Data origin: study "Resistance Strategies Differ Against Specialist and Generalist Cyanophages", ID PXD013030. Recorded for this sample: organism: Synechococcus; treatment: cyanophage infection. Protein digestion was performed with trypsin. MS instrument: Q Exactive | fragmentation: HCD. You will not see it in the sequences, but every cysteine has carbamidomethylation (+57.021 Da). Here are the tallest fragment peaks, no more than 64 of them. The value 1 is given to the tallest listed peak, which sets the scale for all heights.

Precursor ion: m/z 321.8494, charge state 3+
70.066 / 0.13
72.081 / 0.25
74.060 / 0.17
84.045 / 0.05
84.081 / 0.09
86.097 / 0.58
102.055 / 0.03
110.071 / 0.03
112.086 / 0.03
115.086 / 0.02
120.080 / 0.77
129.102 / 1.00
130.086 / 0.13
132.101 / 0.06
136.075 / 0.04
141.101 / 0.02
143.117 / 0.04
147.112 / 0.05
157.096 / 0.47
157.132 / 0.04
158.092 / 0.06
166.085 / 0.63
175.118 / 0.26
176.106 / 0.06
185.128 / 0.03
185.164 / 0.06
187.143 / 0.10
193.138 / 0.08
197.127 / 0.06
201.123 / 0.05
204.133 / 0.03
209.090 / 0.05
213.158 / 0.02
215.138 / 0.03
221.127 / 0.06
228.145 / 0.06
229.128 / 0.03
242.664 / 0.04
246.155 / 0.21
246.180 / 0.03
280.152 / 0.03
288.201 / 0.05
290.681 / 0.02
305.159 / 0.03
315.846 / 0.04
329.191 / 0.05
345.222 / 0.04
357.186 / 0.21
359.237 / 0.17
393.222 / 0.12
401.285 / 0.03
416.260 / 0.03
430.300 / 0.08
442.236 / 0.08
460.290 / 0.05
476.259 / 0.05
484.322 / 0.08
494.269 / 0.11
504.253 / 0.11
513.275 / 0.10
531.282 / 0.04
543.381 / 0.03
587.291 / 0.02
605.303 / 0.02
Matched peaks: imm(T) = 74.060; imm(E-H2O) = 84.045; imm(L/I) = 86.097; imm(E) = 102.055; imm(R-NH3) = 112.086; imm(F) = 120.080; y1-NH3+ = 158.092; y1+ = 175.118; b2+ = 228.145; y2-NH3+ = 229.128; y2+ = 246.155; precursor-H2O+++ = 315.846; a3+ = 329.191; b3+ = 357.186; y3+ = 359.237; y4+ = 460.290; a4+ = 476.259; b4+ = 504.253; b5-H2O+ = 587.291; b5+ = 605.303
Proposed peptide: RAEFTLAR [99%]
Modifications: none; Chemical formula: C42H70N14O12; Error: -3.5 ppm; Backbone bonds with an ion: 6 of 7; Measured neutral mass: 962.526 Da